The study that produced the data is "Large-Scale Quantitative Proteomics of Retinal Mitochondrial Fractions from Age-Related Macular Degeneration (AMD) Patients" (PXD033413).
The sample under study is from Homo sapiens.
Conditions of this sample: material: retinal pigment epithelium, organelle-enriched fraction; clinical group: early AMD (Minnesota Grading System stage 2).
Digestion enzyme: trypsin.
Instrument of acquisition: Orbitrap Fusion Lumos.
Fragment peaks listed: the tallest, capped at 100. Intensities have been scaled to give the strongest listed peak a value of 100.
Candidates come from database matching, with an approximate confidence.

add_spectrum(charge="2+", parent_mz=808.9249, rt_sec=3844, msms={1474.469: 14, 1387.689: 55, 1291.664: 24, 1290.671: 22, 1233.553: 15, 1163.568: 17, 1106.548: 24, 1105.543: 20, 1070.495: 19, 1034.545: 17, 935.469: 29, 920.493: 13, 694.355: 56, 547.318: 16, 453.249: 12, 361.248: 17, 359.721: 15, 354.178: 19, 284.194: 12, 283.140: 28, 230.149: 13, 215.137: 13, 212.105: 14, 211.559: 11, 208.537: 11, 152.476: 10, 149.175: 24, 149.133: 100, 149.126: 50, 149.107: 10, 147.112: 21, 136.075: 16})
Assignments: 147.11 (y(1)+); 361.25 (y(3)+); 547.32 (y(4)+); 935.47 (y(7)+); 1034.55 (y(8)+); 1290.67 (y(11)+); 1387.69 (y(12)+); 694.36 (y(12)++); 230.15 (b(2)+); 283.14 (int(PGQ)); 354.18 (int(PGQA)); 1291.66 (y(11)+ iso1)
Candidate sequences:
* TKPGQAVDC(cam)IWTIK | confident
Precursor error: -2.5 ppm | Matched intensity: 43% | Bond coverage: 7 of 13 | Source protein: Neuropilin and tolloid-like protein 2 (NETO2, Q8NC67) | Residues: 199-212 | Taxon: Homo sapiens | Measured neutral mass: 1615.835 Da